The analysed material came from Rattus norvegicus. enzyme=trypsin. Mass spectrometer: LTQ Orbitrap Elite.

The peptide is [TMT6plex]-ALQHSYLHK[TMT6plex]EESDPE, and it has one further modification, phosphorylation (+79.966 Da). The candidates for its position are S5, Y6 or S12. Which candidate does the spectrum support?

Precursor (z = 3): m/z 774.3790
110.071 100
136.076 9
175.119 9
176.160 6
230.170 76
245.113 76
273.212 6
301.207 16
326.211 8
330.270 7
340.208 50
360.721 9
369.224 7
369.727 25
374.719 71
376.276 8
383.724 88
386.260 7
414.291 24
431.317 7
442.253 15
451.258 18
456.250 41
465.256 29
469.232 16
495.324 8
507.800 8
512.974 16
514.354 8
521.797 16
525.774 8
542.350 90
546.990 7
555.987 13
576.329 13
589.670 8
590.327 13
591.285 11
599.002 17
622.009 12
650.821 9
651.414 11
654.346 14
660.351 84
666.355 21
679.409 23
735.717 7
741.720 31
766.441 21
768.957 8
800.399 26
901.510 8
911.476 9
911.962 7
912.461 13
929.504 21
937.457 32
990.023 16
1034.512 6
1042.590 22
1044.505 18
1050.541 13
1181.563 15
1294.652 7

The answer is S12, corresponding to [TMT6plex]-ALQHSYLHK[TMT6plex]EES[Phospho]DPE. Agreement with b6^2 at 465.256, b6 at 929.504 and b7 at 1042.590 is found for S12 but not for Y6. The ion evidence from b5^2 at 383.724, b6^2 at 465.256 and b7 at 1042.590 matches a modified S12 and not a modification on S5.

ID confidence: confident
What each peak is:
245.113: y2
301.207: b1
414.291: b2
542.350: b3
679.409: b4
340.208: b4^2
766.441: b5
383.724: b5^2
929.504: b6
465.256: b6^2
1042.590: b7
521.797: b7^2
590.327: b8^2
768.957: b9^2
1044.505: y7-98
1181.563: y8-98
591.285: y8-98^2
1294.652: y9-98
374.719: b5-18^2
456.250: b6-18^2
990.023: b13-98^2
273.212: a1
514.354: a3
651.414: a4
901.510: a6
741.720: parent-98^3
495.324: internal HK[TMT6plex]
110.071: Imm-H
136.076: Imm-Y
230.170: whole tag